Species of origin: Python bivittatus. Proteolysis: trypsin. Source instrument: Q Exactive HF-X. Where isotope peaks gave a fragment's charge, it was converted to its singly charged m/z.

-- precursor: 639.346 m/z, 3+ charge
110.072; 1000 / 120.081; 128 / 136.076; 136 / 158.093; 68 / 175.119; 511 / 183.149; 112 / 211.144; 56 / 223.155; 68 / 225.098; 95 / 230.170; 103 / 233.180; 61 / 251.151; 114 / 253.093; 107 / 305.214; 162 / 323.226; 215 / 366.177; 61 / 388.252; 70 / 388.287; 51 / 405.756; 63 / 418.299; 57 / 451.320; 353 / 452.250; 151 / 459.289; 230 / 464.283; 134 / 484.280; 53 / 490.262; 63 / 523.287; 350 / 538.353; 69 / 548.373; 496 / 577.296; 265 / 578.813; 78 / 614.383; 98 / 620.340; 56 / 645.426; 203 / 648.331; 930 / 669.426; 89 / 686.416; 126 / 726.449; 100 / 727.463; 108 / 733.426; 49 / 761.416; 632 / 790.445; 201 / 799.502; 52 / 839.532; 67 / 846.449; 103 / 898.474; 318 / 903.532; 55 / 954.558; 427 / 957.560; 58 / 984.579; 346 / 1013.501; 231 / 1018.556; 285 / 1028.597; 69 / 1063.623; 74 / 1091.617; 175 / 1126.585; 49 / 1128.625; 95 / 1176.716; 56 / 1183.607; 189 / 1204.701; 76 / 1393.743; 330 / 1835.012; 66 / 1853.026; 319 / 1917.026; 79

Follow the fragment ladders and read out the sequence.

The neutral mass of the precursor (m/z 639.346, 3+) is 1915.016 Da.

y ions, from the C-terminus, starting at water plus a proton (19.018):
y1 175.119: +156.101 = R
y ion 490.262: +315.143 = a gap, not read here
y ion 577.296: +87.034 = S
y ion 648.331: +71.035 = A
y ion 761.416: +113.085 = L/I
y ion 898.474: +137.058 = H
y ion 1013.501: +115.027 = D
y ion 1126.585: +113.084 = L/I
y ion 1183.607: +57.022 = G
y ion 1393.743: +210.136 = perhaps L/I + P (order unknown)
From the last y ion up to MH+: 522.28 = perhaps A + M(+15.99), or M + S, after taking off the terminal +304.21 (order unknown)

b series, N-terminal end first, starting from the mass of a proton (1.007):
b1 452.250: +451.243 = M(+15.99) with the terminal +304.21
b2 523.287: +71.037 = A
b3 620.340: +97.053 = P
b4 733.426: +113.086 = L/I
b5 790.445: +57.019 = G
b6 903.532: +113.087 = L/I
b7 1018.556: +115.024 = D

Reading, N- to C-terminus: [+304.2071]-M[+15.9949]APLGLDHLAS<315.143>R (unresolved stretches are given as masses). Mass does not tell L from I, so L stands for either.

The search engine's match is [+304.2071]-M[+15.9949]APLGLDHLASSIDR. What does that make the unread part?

- SID: calculated 315.143, observed 315.143
The peptide's calculated mass is 1915.016 Da.

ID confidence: 99%
Labelled peaks:
mz,ion
175.119,y1 +R
490.262,y4 +SID
577.296,y5 +S
648.331,y6 +A
761.416,y7 +L
898.474,y8 +H
1013.501,y9 +D
1126.585,y10 +L
1183.607,y11 +G
1393.743,y13 +PL
452.250,b1 +[+304.2071]-M[+15.9949]
523.287,b2 +A
620.340,b3 +P
733.426,b4 +L
790.445,b5 +G
903.532,b6 +L
1018.556,b7 +D
158.093,y1-17
459.289,b2-64
669.426,b4-64
726.449,b5-64
839.532,b6-64
954.558,b7-64
1091.617,b8-64
1204.701,b9-64
183.149,internal-PL-28
211.144,internal-PL
223.155,internal-HL-28
225.098,internal-DH-28
251.151,internal-HL
253.093,internal-DH
366.177,internal-LDH
110.072,H immonium
305.214,intact tag